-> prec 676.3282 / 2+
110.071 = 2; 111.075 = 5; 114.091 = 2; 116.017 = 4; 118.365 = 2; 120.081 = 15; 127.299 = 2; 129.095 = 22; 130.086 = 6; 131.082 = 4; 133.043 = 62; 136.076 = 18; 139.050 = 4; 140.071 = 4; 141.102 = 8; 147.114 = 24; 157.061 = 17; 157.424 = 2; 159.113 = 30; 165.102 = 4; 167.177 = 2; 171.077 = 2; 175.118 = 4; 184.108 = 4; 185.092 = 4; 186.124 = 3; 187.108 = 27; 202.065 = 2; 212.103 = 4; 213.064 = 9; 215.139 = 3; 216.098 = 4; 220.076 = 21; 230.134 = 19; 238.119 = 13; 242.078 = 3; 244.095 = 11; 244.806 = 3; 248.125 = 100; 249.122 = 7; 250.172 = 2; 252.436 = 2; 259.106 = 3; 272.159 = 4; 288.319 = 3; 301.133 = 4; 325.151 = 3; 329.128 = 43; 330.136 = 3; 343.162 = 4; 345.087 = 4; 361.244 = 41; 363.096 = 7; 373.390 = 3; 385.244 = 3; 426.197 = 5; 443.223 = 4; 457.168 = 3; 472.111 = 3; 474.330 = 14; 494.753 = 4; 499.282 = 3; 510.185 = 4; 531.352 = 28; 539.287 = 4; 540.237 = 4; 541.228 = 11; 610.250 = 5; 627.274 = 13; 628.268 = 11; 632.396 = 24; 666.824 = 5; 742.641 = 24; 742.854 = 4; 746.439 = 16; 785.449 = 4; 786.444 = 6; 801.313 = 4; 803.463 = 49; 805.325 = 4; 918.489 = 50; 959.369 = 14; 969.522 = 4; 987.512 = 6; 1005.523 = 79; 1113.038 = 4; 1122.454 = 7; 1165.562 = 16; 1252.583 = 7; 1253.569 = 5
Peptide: VSC[Carbamidomethyl]SDGNTGLITK, 99%
Modifications: carbamidomethylation on C3; Elemental formula: C54H94N16O22S; Calculated monoisotopic mass: 1350.6449 Da; Precursor error: -2.3 ppm; Backbone bonds with an ion: 11 of 12; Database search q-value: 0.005; Observed mass: 1350.642 Da; Specificity: one end was not made by the enzyme; Residues whose order the peaks leave open: I11-T12
Identified fragments: y1-NH3 = 130.086; immonium C(cam) = 133.043; y1 = 147.114; a2 = 159.113; b2 = 187.108; internal IT = 215.139; internal NT = 216.098; internal TGL = 272.159; b3-H2O = 329.128; internal C[Carbamidomethyl]SD-H2O = 345.087; y3 = 361.244; internal C[Carbamidomethyl]SD = 363.096; internal TGLI = 385.244; y4 = 474.330; y10-NH3(2+) = 494.753; y5 = 531.352; y6 = 632.396; y7 = 746.439; y8-H2O = 785.449; y8-NH3 = 786.444; y8 = 803.463; y9 = 918.489; y10-H2O = 987.512; y10 = 1005.523; y11 = 1165.562; y12 = 1252.583

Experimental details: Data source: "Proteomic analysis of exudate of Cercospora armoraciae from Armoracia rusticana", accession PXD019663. The biological material was derived from Cercospora armoraciae. Exudate collected after 20 days on PDA; cold acetone precipitation, urea/SDS solubilisation, DTT/iodoacetamide, filter-aided trypsin digestion; nano-LC C18 120 min gradient on Q Exactive, data-dependent HCD MS/MS, label-free. The sample: material: hyphal exudate droplets; medium: potato dextrose agar; time: 20 days growth. Digestion: trypsin. Instrument used: Orbitrap Fusion Lumos.